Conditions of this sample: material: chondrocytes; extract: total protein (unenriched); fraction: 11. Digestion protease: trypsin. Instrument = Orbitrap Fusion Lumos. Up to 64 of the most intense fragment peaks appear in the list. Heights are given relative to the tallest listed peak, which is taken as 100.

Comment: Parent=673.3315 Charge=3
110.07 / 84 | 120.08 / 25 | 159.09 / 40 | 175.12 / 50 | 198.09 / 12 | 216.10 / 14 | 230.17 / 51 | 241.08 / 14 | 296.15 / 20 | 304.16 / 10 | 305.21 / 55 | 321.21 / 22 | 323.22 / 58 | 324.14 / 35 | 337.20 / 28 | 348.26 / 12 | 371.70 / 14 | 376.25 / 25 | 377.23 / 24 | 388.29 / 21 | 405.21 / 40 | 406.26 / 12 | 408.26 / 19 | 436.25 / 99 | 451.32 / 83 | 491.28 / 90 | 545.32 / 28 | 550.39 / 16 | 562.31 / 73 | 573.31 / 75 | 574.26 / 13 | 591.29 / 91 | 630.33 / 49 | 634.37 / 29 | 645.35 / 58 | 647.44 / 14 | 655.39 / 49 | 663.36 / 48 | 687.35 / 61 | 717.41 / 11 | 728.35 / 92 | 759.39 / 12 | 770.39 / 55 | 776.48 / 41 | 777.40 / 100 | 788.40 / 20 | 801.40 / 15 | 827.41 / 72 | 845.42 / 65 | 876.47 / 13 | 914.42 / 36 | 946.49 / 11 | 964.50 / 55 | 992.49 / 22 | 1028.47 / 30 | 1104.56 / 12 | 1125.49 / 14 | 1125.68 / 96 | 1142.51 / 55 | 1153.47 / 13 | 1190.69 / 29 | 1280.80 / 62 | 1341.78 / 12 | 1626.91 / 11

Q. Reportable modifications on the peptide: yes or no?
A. Yes, namely a TMTpro tag on the N-terminus.

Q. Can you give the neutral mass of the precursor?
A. In daltons, 2016.973, from (m/z − 1.00728) × 3.

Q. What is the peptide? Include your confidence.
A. (tmtpro)-ADATNVNNWHWTER (confident, 99%)

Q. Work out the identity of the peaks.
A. 110.07 -> imm. H | 159.09 -> imm. W | 175.12 -> y1 | 198.09 -> int TN-H2O | 216.10 -> int TN | 296.15 -> y4^2+ | 304.16 -> y2 | 305.21 -> cleaved tag | 324.14 -> int WH | 348.26 -> a1 | 376.25 -> b1 | 405.21 -> y3 | 491.28 -> b2 | 562.31 -> b3 | 574.26 -> y4-NH3 | 591.29 -> y4 | 645.35 -> b4-H2O | 663.36 -> b4 | 728.35 -> y5 | 759.39 -> b5-H2O | 777.40 -> b5 | 876.47 -> b6 | 914.42 -> y6 | 1028.47 -> y7 | 1104.56 -> b8 | 1125.49 -> y8-NH3 | 1142.51 -> y8

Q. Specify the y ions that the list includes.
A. y1, y2, y3, y4, y5, y6, y7 and y8.

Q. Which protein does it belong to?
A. Activator of 90 kDa heat shock protein ATPase homolog 1 (Ahsa1, Q8BK64), residues 17 to 30.

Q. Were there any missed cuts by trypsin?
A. No site was missed.